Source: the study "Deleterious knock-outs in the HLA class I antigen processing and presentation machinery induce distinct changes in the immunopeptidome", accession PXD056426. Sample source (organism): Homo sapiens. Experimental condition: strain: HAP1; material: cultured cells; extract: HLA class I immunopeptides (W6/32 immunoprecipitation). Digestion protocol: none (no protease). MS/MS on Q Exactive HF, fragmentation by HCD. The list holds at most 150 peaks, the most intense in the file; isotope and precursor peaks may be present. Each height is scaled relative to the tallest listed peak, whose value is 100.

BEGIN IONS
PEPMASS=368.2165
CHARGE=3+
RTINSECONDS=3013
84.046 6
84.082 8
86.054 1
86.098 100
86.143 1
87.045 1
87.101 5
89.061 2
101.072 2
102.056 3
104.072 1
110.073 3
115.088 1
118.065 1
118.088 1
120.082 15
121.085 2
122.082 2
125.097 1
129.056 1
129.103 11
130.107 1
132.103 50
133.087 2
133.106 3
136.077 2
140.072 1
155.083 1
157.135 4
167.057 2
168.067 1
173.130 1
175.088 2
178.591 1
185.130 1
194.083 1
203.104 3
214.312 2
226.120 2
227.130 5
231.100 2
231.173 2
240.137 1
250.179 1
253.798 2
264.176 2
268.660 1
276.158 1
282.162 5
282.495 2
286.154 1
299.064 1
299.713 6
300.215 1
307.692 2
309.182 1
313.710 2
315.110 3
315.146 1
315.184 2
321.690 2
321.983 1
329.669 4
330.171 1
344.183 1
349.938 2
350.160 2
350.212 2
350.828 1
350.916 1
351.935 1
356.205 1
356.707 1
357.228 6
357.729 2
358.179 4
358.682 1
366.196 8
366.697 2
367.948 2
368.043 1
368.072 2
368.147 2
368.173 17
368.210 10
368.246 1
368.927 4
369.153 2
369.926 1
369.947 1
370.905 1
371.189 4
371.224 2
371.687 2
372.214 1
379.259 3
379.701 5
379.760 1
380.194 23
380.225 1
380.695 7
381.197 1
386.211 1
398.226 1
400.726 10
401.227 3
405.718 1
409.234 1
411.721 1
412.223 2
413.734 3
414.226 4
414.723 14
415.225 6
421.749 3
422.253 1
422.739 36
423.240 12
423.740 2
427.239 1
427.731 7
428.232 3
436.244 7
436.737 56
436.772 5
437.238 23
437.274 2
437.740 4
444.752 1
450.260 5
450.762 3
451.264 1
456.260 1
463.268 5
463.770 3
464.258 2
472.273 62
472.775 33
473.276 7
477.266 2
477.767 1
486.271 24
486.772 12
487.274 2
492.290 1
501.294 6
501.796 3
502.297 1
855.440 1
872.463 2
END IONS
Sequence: TEDRRTLVL, 99%
Modifications: none
Formula: C46H83N15O16
Backbone bonds with an ion: 7 of 8
Protein: Very large A-kinase anchor protein (CRYBG3, Q68DQ2)
Precursor neutral mass: 1101.628 Da
Stretches of unproven order: none
Fragment assignments:
86.10,imm(L/I)
436.74,b(7) 2+
132.10,y(1)
486.27,b(8) 2+
380.19,b(6) 2+
437.24,b(7) 2+ isotope
486.77,b(8) 2+ isotope
368.21,parent 3+
380.70,b(6) 2+ isotope
427.73,b(7)-H2O 2+
84.05,imm(E-H2O)
501.29,y(8) 2+
436.77,y(7) 2+
87.10,imm(L/I) isotope
371.19,b(6)-H2O 2+
329.67,b(5) 2+
437.74,b(7) 2+ 2nd isotope
203.10,a(2)
102.06,imm(E)
501.80,y(8) 2+ isotope
379.26,y(6) 2+
133.11,y(1) isotope
428.23,b(7)-H2O 2+ isotope
437.27,y(7) 2+ isotope
477.27,b(8)-H2O 2+
487.27,b(8) 2+ 2nd isotope
872.46,b(7)
371.69,b(6)-H2O 2+ isotope
231.10,b(2)
231.17,y(2)
477.77,b(8)-H2O 2+ isotope
492.29,y(8)-H2O 2+
855.44,b(7)-NH3
379.76,y(6) 2+ isotope
330.17,b(5) 2+ isotope
381.20,b(6) 2+ 2nd isotope
502.30,y(8) 2+ 2nd isotope